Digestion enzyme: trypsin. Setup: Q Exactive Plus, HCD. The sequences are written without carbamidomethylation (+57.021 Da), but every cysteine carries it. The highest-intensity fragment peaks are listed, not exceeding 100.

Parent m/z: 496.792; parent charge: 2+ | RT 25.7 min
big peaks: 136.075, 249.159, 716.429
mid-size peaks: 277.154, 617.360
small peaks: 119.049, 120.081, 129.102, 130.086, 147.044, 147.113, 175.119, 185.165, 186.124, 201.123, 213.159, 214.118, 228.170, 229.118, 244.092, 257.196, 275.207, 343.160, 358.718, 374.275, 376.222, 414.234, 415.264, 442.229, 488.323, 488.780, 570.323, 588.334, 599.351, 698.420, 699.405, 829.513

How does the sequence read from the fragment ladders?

From precursor m/z 496.792 and charge 2+, the neutral mass comes to 991.569 Da.

y ions, from the C-terminus, starting at water plus a proton (19.018):
y1 147.113: +128.095 = K
y2 275.207: +128.094 = K
y3 374.275: +99.068 = V
y4 488.323: +114.048 = N
y5 617.360: +129.037 = E
y6 716.429: +99.069 = V
y7 829.513: +113.084 = L/I
The gap from the last y ion to the whole peptide (MH+) is 163.06, which corresponds to Y

b fragments, read from the N-terminus, starting with one proton (1.007):
b2 277.154: +276.147 = possibly L/I + Y (order not shown)
b3 376.222: +99.068 = V

matched_peptide = YIVENVKK; calculated_mass = 991.570 Da. The ladders do not distinguish L from I.

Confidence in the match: 0.99
Marked peaks: 249.159 a2, 716.429 y6, 136.075 imm. Y, 277.154 b2, 617.360 y5, 343.160 internal-VEN, 129.102 y1-H2O, 829.513 y7, 275.207 y2, 442.229 internal-VENV, 488.323 y4, 147.113 y1, 358.718 y6++, 415.264 y7++, 374.275 y3, 130.086 y1-NH3, 698.420 y6-H2O, 228.170 internal-VK, 186.124 internal-NV-CO, 229.118 internal-VE, 599.351 y5-H2O, 257.196 y2-H2O, 376.222 b3, 185.165 internal-IV-CO, 214.118 internal-NV, 201.123 internal-VE-CO, 699.405 y6-NH3, 244.092 internal-EN, 213.159 internal-IV